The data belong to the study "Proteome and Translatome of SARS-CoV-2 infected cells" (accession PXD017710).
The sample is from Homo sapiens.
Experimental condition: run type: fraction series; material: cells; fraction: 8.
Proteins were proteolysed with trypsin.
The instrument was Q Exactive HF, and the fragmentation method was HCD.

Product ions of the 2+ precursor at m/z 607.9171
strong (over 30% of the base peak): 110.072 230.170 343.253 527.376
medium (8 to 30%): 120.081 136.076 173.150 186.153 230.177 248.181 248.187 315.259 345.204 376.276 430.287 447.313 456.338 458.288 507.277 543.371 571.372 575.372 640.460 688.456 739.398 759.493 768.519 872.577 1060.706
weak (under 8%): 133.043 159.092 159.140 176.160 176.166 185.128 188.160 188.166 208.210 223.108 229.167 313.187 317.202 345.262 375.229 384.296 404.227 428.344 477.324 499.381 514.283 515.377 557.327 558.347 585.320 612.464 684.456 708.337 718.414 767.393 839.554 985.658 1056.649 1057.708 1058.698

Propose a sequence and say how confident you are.
[TMT6plex]-LLAIQAK[TMT6plex], almost certain, 99%

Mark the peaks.
y1 = 376.28; y2 = 447.31; y3 = 575.37; y4 = 688.46; y5 = 759.49; y6 = 872.58; b1 = 343.25; b2 = 456.34; b3 = 527.38; b4 = 640.46; b5 = 768.52; b6 = 839.55; y2-NH3 = 430.29; y3-NH3 = 558.35; a1 = 315.26; a2 = 428.34; a3 = 499.38; a4 = 612.46; internal AIQ = 313.19; cleaved tag = 230.17

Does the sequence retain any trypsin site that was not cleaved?
No missed sites.

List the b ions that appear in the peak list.
b1, b2, b3, b4, b5 and b6.

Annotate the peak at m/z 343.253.
Ion b1 is the peak at m/z 343.253: the first residue (L), charge 1+.